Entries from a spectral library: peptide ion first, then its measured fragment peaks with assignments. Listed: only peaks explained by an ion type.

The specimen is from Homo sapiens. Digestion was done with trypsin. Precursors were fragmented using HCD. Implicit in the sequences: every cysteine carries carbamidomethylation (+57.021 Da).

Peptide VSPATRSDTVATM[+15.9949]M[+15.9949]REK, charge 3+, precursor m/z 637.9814
129.103 79 y1-H2O
130.087 44 y1-NH3
147.112 72 y1
159.113 503 a2
187.108 340 b2
382.194 55 y6-CH4SO++
414.192 51 y6++
417.712 69 y7-CH4SO++
449.711 73 y7++
575.947 999 y15+++
604.960 272 y16+++
616.649 305 parent-CH4SO+++
628.310 93 PATRSD internal
631.972 73 parent-H2O+++
662.331 62 y5-CH4SO
726.336 60 y5
763.379 113 y6-CH4SO
782.891 65 y14-CH4SO++
783.396 70 y14-CH4SO++ iso1
814.893 77 y14++
827.376 120 y6
831.418 635 y15-CH4SO++
834.415 128 y7-CH4SO
854.420 46 y15-H2O++
863.415 660 y15++
874.933 158 y16-CH4SO++
898.412 127 y7
906.933 152 y16++
915.456 63 b9
1014.523 43 b10
P(correct): 99%

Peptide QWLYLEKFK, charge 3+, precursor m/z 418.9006
101.071 52 a1
102.055 61 imm. E
120.081 107 imm. F
129.102 618 y1-H2O
130.086 139 y1-NH3
136.076 999 imm. Y
147.112 135 y1
159.092 89 imm. W
240.134 166 EK-H2O internal
258.143 49 EK internal
267.157 55 y4-H2O++
276.170 98 y2-H2O
277.153 173 y2-NH3
287.151 48 a2
294.181 296 y2
297.134 182 b2-H2O
298.116 112 b2-NH3
315.145 43 b2
332.704 121 y5++
387.202 31 EKF-H2O internal
404.265 46 y3-H2O
405.211 89 EKF internal
410.218 363 b3-H2O
412.897 185 parent-H2O+++
414.236 210 y6++
422.276 215 y3
428.230 69 b3
470.778 123 y7++
518.297 77 LEKF internal
533.308 166 y4-H2O
551.318 501 y4
573.282 279 b4-H2O
646.393 39 y5-H2O
664.402 532 y5
686.365 43 b5-H2O
827.465 262 y6
940.542 33 y7
P(correct): 99%